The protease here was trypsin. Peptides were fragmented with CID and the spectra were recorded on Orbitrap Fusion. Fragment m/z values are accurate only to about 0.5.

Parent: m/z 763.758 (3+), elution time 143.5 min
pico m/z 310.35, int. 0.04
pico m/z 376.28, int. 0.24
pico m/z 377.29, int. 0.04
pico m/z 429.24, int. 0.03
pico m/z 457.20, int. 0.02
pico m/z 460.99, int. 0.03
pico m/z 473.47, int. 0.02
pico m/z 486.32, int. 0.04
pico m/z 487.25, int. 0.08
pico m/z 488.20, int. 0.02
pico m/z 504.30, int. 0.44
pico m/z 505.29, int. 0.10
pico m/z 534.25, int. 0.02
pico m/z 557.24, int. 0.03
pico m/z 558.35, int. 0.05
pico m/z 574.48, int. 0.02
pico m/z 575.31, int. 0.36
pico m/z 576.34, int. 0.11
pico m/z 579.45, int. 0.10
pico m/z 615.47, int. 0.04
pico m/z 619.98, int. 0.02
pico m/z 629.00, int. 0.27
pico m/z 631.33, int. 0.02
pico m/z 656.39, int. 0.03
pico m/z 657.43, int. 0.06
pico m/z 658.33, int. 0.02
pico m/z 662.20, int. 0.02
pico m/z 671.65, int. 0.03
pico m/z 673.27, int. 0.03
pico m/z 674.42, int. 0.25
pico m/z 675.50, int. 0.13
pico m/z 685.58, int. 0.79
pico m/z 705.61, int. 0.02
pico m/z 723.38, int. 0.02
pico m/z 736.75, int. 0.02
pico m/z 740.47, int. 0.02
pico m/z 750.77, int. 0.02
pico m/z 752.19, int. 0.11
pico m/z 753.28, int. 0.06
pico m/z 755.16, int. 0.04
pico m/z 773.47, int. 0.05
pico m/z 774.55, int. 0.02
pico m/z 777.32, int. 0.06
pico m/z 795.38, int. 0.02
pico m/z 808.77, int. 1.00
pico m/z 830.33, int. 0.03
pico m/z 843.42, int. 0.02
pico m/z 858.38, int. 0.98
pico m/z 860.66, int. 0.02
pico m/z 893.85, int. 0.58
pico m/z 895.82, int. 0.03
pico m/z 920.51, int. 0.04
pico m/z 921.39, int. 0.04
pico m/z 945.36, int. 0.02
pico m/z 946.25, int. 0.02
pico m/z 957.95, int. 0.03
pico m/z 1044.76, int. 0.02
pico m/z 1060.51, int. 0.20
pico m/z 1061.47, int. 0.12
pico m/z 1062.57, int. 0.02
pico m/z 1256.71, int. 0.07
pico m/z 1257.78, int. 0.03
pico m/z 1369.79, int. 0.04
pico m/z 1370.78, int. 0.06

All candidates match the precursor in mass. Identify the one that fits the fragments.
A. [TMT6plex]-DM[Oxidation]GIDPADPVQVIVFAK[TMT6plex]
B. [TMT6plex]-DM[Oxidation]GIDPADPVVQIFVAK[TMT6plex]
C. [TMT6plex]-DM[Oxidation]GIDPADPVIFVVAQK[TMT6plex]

Answer: C
b and y ions matched to peaks: 8 for A, 8 for B and 15 for C.

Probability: 0.99
Peaks accounted for: 376.28 (y1) | 377.29 (y1+i) | 486.32 (y2-18) | 487.25 (y2-17) | 488.20 (y2-17+i) | 504.30 (y2) | 505.29 (y2+i) | 575.31 (y3) | 576.34 (y3+i) | 579.45 (b9^2) | 615.47 (y9^2) | 629.00 (b10^2) | 656.39 (y4-18) | 657.43 (y4-17) | 658.33 (y4-17+i) | 674.42 (y4) | 675.50 (y4+i) | 685.58 (b11^2) | 773.47 (y5) | 774.55 (y5+i) | 777.32 (b5) | 808.77 (b13^2) | 858.38 (b14^2) | 893.85 (b15^2) | 920.51 (y6) | 945.36 (b7) | 1060.51 (b8) | 1061.47 (b8+i) | 1256.71 (b10) | 1257.78 (b10+i) | 1369.79 (b11)